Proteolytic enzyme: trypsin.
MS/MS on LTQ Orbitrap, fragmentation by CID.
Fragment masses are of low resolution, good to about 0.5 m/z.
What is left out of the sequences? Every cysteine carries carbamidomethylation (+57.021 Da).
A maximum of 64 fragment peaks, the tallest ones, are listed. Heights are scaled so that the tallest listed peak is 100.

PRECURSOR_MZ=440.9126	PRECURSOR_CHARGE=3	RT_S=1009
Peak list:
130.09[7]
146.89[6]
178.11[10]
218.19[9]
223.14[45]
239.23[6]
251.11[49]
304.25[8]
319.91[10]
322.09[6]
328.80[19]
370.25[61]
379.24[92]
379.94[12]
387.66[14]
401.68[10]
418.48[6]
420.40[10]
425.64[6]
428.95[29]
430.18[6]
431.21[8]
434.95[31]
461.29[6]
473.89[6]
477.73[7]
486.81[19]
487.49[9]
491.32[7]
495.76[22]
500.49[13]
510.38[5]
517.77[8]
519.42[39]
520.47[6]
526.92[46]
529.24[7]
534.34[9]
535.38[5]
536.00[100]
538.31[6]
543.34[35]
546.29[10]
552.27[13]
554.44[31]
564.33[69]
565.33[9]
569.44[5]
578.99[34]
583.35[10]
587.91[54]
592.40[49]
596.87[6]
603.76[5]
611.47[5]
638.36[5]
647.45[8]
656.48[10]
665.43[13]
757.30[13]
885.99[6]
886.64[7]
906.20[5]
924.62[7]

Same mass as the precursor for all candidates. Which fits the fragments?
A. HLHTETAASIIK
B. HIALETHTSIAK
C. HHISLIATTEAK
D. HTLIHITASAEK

Answer: B
Matched b and y ions: 6 for A, 21 for B, 6 for C and 6 for D.

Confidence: 0.99
Annotation: 218.19 y(2) | 519.42 y(5) | 656.48 y(6) | 328.80 y(6)^2+ | 757.30 y(7) | 379.24 y(7)^2+ | 886.64 y(8) | 500.49 y(9)^2+ | 536.00 y(10)^2+ | 592.40 y(11)^2+ | 251.11 b(2) | 322.09 b(3) | 564.33 b(5) | 665.43 b(6) | 401.68 b(7)^2+ | 495.76 b(9)^2+ | 552.27 b(10)^2+ | 587.91 b(11)^2+ | 130.09 y(1)-NH3 | 638.36 y(6)-H2O | 319.91 y(6)-H2O^2+ | 583.35 y(11)-H2O^2+ | 304.25 b(3)-H2O | 546.29 b(5)-H2O | 486.81 b(9)-H2O^2+ | 543.34 b(10)-H2O^2+ | 578.99 b(11)-H2O^2+ | 223.14 a(2) | 520.47 y(5) 13C | 565.33 b(5) 13C